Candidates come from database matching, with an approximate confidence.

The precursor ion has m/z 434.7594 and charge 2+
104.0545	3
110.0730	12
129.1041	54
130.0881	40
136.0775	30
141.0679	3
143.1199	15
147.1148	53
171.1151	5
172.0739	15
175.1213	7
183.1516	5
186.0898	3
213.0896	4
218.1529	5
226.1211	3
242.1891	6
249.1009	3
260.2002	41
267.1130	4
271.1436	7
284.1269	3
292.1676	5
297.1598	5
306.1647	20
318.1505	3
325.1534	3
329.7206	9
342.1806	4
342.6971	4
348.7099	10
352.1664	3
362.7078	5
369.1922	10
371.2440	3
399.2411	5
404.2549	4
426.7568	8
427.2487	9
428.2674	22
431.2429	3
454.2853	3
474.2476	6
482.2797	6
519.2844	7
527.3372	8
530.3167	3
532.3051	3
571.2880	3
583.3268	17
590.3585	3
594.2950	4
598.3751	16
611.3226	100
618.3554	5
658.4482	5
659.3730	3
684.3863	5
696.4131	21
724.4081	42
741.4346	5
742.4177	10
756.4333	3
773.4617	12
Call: GNVAVPVGR (fair)
Measured neutral mass: 867.504 Da
Fragment annotation: b(2) 172.0739 | y(1) 175.1213 | b(3) 271.1436 | b(4)-NH3 325.1534 | b(4) 342.1806 | y(4) 428.2674 | y(5) 527.3372 | y(6) 598.3751

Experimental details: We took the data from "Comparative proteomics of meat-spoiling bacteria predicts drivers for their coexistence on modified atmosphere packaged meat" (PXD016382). Conditions of this sample: material: bacterial cells; medium: meat simulation medium; time: exponential growth phase. The sample was digested using trypsin. Fragmentation by HCD; spectra measured on Q Exactive HF-X.